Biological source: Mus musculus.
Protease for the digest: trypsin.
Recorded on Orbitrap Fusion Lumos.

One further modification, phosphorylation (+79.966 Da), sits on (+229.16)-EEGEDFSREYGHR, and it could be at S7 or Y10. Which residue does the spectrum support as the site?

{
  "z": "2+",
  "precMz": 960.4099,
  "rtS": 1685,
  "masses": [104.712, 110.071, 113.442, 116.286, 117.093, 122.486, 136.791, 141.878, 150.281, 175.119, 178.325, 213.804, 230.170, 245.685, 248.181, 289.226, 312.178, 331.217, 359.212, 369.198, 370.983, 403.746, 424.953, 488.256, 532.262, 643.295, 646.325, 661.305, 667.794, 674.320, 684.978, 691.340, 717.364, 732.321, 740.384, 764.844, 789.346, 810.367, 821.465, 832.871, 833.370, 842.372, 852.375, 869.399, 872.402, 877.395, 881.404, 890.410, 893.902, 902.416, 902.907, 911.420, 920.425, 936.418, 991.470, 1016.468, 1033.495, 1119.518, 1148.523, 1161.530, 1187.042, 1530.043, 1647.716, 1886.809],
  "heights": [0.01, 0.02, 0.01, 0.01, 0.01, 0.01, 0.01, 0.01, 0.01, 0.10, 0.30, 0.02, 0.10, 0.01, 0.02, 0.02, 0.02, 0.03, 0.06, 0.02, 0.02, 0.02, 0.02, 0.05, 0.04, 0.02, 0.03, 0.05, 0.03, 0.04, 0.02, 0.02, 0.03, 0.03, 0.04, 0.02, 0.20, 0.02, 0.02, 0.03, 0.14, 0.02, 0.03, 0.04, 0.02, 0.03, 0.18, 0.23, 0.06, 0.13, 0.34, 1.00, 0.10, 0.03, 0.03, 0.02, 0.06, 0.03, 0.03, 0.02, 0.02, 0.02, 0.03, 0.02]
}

Site: S7. Peptide: (+229.16)-EEGEDFS(+79.97)REYGHR. There is a fit between y(4) at 532.262 and y(5) at 661.305 and S7, and none between y(4) at 532.262 and y(5) at 661.305 and Y10.

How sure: 99%
Interpreted peaks: 110.071 [imm H] | 175.119 [y(1)] | 230.170 [intact tag] | 312.178 [y(2)] | 331.217 [a(1)] | 359.212 [b(1)] | 369.198 [y(3)] | 488.256 [b(2)] | 532.262 [y(4)] | 643.295 [y(5)-H2O] | 646.325 [a(4)] | 661.305 [y(5)] | 667.794 [y(11)-H3PO4++] | 674.320 [b(4)] | 732.321 [y(12)-H3PO4++] | 789.346 [b(5)] | 911.420 [p-H3PO4++] | 936.418 [b(6)] | 1033.495 [y(8)-H3PO4] | 1148.523 [y(9)-H3PO4] | 1161.530 [b(8)-H3PO4] | 1647.716 [b(12)-H3PO4]